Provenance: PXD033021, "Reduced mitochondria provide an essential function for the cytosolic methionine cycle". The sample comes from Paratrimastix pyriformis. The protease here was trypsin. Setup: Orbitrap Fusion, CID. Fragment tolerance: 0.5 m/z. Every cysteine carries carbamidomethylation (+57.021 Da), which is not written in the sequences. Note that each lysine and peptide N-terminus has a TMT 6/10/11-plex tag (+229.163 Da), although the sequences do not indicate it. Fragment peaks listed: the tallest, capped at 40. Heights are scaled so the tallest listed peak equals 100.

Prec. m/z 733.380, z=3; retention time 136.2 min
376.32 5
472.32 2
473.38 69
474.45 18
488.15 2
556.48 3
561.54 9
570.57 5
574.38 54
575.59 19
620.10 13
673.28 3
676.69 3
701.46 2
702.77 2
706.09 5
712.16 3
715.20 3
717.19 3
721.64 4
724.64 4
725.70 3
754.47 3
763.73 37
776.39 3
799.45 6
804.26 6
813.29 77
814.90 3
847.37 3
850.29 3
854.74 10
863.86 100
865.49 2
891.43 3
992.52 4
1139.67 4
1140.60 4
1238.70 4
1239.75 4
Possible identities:
* CWSLDTFVDDGVTPK - very strong, 99%
PTMs: only the fixed ones
Elemental formula: C93[13C]8H154N20[15N]2O30S
Share of listed intensity explained: 82%
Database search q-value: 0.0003
Taxon: Paratrimastix pyriformis
Identified fragments:
376.32,y1
473.38,y2
474.45,y2 13C
556.48,y3-H2O
561.54,b7-H2O^2
574.38,y3
620.10,b8^2
712.16,y11^2
754.47,b11-H2O^2
763.73,b11^2
776.39,b4
813.29,b12^2
854.74,b13-H2O^2
863.86,b13^2
891.43,b5
992.52,b6
1139.67,b7
1238.70,b8